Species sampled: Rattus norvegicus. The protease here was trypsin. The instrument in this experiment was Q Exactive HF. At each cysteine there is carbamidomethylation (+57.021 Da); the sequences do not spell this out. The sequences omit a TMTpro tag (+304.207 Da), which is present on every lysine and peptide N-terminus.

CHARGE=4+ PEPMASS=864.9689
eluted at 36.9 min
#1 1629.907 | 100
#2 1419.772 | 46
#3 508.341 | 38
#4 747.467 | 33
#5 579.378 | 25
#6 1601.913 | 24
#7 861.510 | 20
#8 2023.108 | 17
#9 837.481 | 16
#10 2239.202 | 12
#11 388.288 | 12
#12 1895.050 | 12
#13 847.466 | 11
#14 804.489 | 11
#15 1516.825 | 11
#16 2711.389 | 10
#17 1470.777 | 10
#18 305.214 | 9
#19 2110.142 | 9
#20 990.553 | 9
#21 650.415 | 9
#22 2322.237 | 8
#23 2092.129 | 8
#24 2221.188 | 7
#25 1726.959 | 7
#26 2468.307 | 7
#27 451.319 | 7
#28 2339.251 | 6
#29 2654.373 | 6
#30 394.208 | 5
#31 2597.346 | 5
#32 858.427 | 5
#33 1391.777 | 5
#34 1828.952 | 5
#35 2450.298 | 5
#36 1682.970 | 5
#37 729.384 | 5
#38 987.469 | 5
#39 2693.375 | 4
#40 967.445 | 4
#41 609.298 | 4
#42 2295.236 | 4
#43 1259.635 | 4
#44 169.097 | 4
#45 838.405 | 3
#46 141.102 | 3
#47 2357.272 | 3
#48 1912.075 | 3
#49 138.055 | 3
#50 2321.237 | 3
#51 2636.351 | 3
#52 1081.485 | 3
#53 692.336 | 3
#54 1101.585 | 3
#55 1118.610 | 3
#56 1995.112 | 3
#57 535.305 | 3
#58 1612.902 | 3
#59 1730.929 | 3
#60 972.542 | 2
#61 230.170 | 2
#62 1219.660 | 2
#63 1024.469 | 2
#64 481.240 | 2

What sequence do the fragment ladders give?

With m/z 864.9689 and charge 4+, the precursor has a neutral mass of 3455.846 Da.

y-ion series, C-terminus onward, starting at 19.018 (water plus a proton):
y1 451.319: +432.301 = K(+304.21)
y2 508.341: +57.022 = G
y3 579.378: +71.037 = A
y4 650.415: +71.037 = A
y5 747.467: +97.052 = P
y6 804.489: +57.022 = G
y7 861.510: +57.021 = G
y8 990.553: +129.043 = E
y9 1118.610: +128.057 = Q
y10 1219.660: +101.050 = T
What is left from the last y ion to MH+: 2237.19 = an unread stretch

The b ions, taken from the N-terminus, build up from a proton (1.007):
b2 535.305: +534.298 = possibly E + T, or M + V, after taking off the terminal +304.21
b4 729.384: +194.079 = possibly G + H
b5 858.427: +129.043 = E
b6 987.469: +129.042 = E
b7 1419.772: +432.303 = K(+304.21)
b8 1516.825: +97.053 = P
b9 1629.907: +113.082 = L/I
b10 1726.959: +97.052 = P
b12 1895.050: +168.091 = possibly A + P
b13 2023.108: +128.058 = Q
b14 2110.142: +87.034 = S
b16 2339.251: +229.109 = possibly Q + T

Given the precursor mass, the b ion at 2110.142 and the y ion at 1219.660 break bonds that are 128.06 apart: Q

Sequence with mass gaps: {534.298}{194.079}EEKPLP{168.091}QSQTQEGGPAAGK. I and L are not distinguished.

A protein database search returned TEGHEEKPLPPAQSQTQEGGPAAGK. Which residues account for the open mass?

- [TMTpro]-TE: calculated 534.297, observed 534.298
- GH: calculated 194.080, observed 194.079
- PA: calculated 168.090, observed 168.091
Peptide mass: 3455.847 Da (calculated).

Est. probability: 99%
Assignments: 141.102 int PA-CO | 169.097 int PA | 305.214 whole tag | 394.208 int PPAQ | 451.319 y1 | 481.240 int PPAQS | 508.341 y2 | 535.305 b2 | 579.378 y3 | 609.298 int PPAQSQ | 650.415 y4 | 729.384 b4 | 747.467 y5 | 804.489 y6 | 858.427 b5 | 861.510 y7 | 972.542 y8-H2O | 987.469 b6 | 990.553 y8 | 1101.585 y9-NH3 | 1118.610 y9 | 1219.660 y10 | 1391.777 a7 | 1419.772 b7 | 1516.825 b8 | 1601.913 a9 | 1629.907 b9 | 1726.959 b10 | 1895.050 b12 | 1995.112 a13 | 2023.108 b13 | 2092.129 b14-H2O | 2110.142 b14 | 2221.188 b15-NH3 | 2321.237 b16-H2O | 2322.237 b16-NH3 | 2339.251 b16 | 2450.298 b17-NH3 | 2636.351 b19-NH3 | 2693.375 b20-NH3